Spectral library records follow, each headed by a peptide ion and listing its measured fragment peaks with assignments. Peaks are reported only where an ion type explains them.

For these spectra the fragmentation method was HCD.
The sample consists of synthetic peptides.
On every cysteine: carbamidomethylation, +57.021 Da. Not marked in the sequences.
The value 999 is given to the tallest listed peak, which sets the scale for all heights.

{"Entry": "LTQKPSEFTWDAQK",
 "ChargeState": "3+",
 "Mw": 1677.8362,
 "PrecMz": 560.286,
 "masses": [120.081,129.102,130.087,147.113,159.092,187.144,215.139,230.113,257.161,258.145,275.172,346.209,461.240,647.315,668.829,669.326,723.859,724.347,730.351,748.362,783.384,784.419,895.427,1190.556,1208.559],
 "heights": [862,999,132,295,319,506,379,350,150,207,134,349,469,680,238,385,132,236,238,644,230,263,240,128,758],
 "label": ["imm(F)","y1-H2O","y1-NH3","y1","imm(W)","a2","b2","internal TQ","y2-H2O","y2-NH3","y2","y3","y4","y5","y11++","y11++ iso1","y12-H2O++","y12-NH3++","y6-H2O","y6","y13++","b7","y7","y10-H2O","y10"]}
How sure: 0.99

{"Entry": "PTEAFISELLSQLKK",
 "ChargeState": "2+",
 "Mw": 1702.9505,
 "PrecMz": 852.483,
 "masses": [129.103,147.113,171.113,181.097,199.108,231.097,242.186,275.208,302.134,310.140,328.150,348.155,371.192,381.176,388.292,399.188,443.251,516.350,518.262,528.246,546.256,603.383,631.344,659.339,716.468,753.427,803.957,804.456,829.551,843.473,875.411,958.595,1045.626,1158.710,1305.780,1376.815,1505.861,1506.860,1606.912],
 "heights": [234,77,271,222,340,72,85,165,165,418,494,107,72,80,118,656,69,102,311,159,485,337,114,176,189,114,77,83,200,74,73,206,999,579,422,238,162,172,76],
 "label": ["y1-H2O","y1","a2","b2-H2O","b2","internal TE","internal LK","y2","internal TEA","b3-H2O","b3","internal EAF","a4","b4-H2O","y3","b4","internal ISEL","y4","a5","b5-H2O","b5","y5","a6","b6","y6","y13++","y14++","y14++ iso1","y7","prec-H2O++","b8","y8","y9","y10","y11","y12","y13","y13 iso1","y14"]}
How sure: 0.99